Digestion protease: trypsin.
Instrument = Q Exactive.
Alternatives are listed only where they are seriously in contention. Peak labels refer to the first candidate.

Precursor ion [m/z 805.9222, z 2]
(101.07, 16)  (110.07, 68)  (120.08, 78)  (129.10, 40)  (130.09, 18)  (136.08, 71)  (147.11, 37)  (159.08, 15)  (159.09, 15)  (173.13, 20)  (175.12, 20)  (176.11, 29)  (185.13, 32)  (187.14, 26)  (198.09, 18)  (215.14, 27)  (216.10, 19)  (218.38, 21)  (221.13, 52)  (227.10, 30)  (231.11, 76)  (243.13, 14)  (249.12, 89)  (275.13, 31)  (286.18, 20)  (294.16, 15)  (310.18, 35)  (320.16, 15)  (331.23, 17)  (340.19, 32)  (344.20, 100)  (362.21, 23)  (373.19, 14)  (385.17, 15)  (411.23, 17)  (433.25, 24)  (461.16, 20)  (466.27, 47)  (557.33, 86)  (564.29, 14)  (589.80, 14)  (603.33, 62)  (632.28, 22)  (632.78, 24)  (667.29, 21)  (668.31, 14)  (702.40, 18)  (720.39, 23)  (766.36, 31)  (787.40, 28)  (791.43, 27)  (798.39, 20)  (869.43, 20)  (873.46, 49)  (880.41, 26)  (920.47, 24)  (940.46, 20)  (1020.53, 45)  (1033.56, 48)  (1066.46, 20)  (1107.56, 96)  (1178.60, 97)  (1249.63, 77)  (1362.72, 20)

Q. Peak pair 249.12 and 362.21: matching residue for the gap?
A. Gap 113.09: leucine or isoleucine (L/I), residue mass 113.08.

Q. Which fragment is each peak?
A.
m/z 344.20: b(3)-H2O
m/z 1178.60: y(11)
m/z 1107.56: y(10)
m/z 249.12: b(2)
m/z 120.08: immonium F
m/z 1249.63: y(12)
m/z 231.11: b(2)-H2O
m/z 136.08: immonium Y
m/z 110.07: immonium H
m/z 603.33: y(5)
m/z 221.13: a(2)
m/z 873.46: y(8)
m/z 466.27: y(4)
m/z 1020.53: y(9)
m/z 129.10: y(1)-H2O
m/z 147.11: y(1)
m/z 310.18: y(2)
m/z 185.13: internal-IA
m/z 215.14: internal-TI
m/z 187.14: internal-TI-CO
m/z 433.25: b(4)
m/z 362.21: b(3)
m/z 286.18: internal-TIA
m/z 1362.72: y(13)
m/z 130.09: y(1)-NH3
m/z 702.40: y(6)
m/z 320.16: internal-GVY
m/z 294.16: internal-VHG
m/z 159.08: internal-AS
m/z 564.29: b(11)-H2O²⁺
m/z 589.80: y(11)²⁺

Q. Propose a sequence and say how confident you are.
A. FTIAASFGNVHGVYK, probability 99%

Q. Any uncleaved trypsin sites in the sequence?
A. It has none.

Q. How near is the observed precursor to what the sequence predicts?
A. Calculated m/z: 805.9199; error: +2.8 ppm.

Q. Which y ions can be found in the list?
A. y1, y2, y4, y5, y6, y8, y9, y10, y11, y12 and y13.

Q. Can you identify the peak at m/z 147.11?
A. m/z 147.11 = y(1); the last residue (K), charge 1+.